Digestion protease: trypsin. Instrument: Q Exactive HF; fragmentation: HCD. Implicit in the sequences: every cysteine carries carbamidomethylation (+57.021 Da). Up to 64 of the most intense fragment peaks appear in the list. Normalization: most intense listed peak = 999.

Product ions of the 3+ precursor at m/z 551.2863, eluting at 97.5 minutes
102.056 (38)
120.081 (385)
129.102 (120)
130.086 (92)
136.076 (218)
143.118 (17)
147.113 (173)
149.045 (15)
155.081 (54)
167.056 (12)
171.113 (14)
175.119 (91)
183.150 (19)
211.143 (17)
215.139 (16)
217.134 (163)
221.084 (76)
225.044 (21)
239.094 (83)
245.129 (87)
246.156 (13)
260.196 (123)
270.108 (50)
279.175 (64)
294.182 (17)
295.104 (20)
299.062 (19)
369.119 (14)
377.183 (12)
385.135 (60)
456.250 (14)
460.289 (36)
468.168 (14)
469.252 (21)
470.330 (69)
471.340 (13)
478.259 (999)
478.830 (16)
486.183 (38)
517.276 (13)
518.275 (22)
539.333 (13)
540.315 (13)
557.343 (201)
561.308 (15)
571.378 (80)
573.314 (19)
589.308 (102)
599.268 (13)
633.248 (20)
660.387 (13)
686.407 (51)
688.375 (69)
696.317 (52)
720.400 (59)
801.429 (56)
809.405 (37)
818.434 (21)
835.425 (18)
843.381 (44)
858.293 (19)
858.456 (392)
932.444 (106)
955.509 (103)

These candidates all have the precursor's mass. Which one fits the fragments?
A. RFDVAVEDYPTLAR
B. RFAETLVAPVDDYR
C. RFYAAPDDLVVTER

A - RFDVAVEDYPTLAR. The matched b and y ions number 11 for A, 1 for B and 1 for C.

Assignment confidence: 99%
Ions assigned: 175.119 = y1 +R; 246.156 = y2 +A; 460.289 = y4 +TL; 557.343 = y5 +P; 279.175 = y5 2+; 720.400 = y6 +Y; 835.425 = y7 +D; 518.275 = b4; 589.308 = b5 +A; 688.375 = b6 +V; 932.444 = b8 +ED; 539.333 = y5-H2O; 540.315 = y5-NH3; 102.056 = imm(E); 120.081 = imm(F); 136.076 = imm(Y)